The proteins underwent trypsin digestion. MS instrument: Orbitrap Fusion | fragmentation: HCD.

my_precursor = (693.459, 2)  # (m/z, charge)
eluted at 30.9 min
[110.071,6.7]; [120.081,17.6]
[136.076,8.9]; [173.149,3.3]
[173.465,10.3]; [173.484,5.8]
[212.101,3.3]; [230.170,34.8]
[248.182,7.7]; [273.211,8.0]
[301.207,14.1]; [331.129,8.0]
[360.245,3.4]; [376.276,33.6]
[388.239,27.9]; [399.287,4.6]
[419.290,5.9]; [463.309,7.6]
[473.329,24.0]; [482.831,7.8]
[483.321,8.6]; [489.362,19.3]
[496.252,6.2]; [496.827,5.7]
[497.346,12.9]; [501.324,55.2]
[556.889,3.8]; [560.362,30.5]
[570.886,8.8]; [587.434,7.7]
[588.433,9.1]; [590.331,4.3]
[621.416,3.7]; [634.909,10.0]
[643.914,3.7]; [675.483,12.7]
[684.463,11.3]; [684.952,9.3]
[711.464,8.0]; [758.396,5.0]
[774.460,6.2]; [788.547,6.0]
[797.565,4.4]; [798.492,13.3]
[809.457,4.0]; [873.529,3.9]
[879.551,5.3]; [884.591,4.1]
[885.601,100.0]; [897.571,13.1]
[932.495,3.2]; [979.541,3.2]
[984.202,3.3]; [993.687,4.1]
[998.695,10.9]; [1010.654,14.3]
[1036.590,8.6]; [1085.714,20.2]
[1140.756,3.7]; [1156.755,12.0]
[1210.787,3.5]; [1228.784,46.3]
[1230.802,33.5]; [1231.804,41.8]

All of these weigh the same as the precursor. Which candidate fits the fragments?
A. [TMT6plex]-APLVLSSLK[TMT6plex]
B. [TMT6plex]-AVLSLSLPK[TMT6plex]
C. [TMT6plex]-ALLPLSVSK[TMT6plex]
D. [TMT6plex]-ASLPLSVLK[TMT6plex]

Option D. Matched b and y ions: 6 for A, 5 for B, 5 for C and 14 for D.

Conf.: confident, 99%
Peak annotations:
* 230.170 = intact tag
* 273.211 = a1
* 301.207 = b1
* 360.245 = a2
* 376.276 = y1
* 388.239 = b2
* 473.329 = a3
* 483.321 = b3-H2O
* 489.362 = y2
* 501.324 = b3
* 588.433 = y3
* 684.463 = parent-H2O^2
* 684.952 = parent-NH3^2
* 711.464 = b5
* 788.547 = y5
* 798.492 = b6
* 879.551 = b7-H2O
* 885.601 = y6
* 897.571 = b7
* 998.695 = y7
* 1010.654 = b8
* 1085.714 = y8